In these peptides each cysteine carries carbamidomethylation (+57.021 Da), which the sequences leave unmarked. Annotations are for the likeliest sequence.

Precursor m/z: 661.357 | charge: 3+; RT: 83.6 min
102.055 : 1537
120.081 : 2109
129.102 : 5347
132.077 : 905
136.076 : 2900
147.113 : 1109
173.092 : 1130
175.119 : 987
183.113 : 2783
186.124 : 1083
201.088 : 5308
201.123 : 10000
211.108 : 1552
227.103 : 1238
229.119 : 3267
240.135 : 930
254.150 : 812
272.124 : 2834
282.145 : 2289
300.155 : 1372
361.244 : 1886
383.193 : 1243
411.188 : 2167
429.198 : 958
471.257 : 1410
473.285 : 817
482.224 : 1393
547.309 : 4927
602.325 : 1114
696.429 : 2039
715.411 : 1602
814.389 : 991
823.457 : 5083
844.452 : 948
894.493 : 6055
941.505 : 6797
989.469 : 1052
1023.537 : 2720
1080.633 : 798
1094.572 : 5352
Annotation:
  175.12 y1+ +R
  473.29 y4+ +ANI
  602.33 y5+ +E
  715.41 y6+ +I
  844.45 y7+ +E
  941.51 y8+ +P
  471.26 y8++
  186.12 b2+ +GK
  814.39 b8+
  240.14 b3-NH3+
  120.08 b3-H2O++
  102.06 imm(E)
Best match: GKAEDALEKVPEIEANIR (highly likely)
PTMs: none
Chemical formula: C85H144N24O30
Share of listed intensity explained: 21%
Cleavages seen: 8 of 17
Stretches of unproven order: G1-K2, A3-E8, K9-V10, A15-I17
Probable co-eluting peptide: EVAEAYLGETIK (2+), giving y1+ 147.11, b2+ 229.12, b3+ 300.16, y3+ 361.24, b4+ 429.20, y5+ 547.31, y7+ 823.46, y8+ 894.49, y9+ 1023.54, y10+ 1094.57

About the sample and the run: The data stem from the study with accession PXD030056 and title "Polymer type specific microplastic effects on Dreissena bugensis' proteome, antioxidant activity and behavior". The specimen is from Dreissena rostriformis bugensis. The sample: material: digestive gland. Cleaved with trypsin. Run on Q Exactive HF-X.